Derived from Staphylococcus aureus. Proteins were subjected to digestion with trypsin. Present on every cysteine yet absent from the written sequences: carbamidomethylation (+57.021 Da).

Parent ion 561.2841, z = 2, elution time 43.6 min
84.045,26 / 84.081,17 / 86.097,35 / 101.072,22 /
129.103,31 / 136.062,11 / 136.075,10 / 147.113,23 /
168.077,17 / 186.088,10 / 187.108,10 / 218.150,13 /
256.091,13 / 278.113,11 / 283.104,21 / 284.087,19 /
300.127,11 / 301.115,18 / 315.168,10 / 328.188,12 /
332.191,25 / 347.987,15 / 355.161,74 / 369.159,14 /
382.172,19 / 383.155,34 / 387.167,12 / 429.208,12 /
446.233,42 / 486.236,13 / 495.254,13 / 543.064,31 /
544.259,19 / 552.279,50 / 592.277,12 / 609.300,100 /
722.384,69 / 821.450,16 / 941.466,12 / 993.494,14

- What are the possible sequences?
  1) QGDVIYNNAK	99%

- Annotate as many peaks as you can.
  147.113 y1 | 218.150 y2 | 332.191 y3 | 446.233 y4 | 609.300 y5 | 722.384 y6 | 821.450 y7 | 993.494 y9 | 186.088 b2 | 301.115 b3 | 129.103 y1-H2O | 315.168 y3-NH3 | 429.208 y4-NH3 | 592.277 y5-NH3 | 168.077 b2-H2O | 283.104 b3-H2O | 284.087 b3-NH3 | 382.172 b4-H2O | 383.155 b4-NH3 | 495.254 b5-H2O | 101.072 a1 | 552.279 parent-H2O^2+ | 278.113 internal YN | 300.127 internal NNA | 328.188 internal DVI | 84.045 imm Q-NH3 | 84.081 imm K-NH3 | 86.097 imm L/I | 136.075 imm Y

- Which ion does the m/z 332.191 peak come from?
  That's y3 at m/z 332.191, in other words the last 3 residues (NAK), charge 1+.